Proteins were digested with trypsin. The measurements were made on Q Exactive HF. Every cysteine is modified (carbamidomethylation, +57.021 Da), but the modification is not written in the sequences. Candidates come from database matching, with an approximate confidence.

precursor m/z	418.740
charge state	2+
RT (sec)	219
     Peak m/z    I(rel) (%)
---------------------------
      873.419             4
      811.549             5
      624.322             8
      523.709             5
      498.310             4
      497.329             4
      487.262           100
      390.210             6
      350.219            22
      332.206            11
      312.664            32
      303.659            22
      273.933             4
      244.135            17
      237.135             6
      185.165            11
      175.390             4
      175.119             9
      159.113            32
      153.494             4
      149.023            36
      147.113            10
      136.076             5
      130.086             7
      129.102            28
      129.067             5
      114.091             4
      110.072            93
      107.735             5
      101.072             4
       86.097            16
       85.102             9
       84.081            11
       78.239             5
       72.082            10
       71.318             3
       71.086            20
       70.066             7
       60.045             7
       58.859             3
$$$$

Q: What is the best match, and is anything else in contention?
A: LVHPASGR
Confidence in the match: probable

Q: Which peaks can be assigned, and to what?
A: 60.045 = immonium S | 70.066 = immonium P | 72.082 = immonium V | 86.097 = immonium L/I | 110.072 = immonium H | 175.119 = y1+ | 185.165 = a2+ | 237.135 = internal VH | 244.135 = y5++ | 303.659 = y6-H2O++ | 312.664 = y6++ | 332.206 = b3-H2O+ | 350.219 = b3+ | 390.210 = y4+ | 487.262 = y5+ | 624.322 = y6+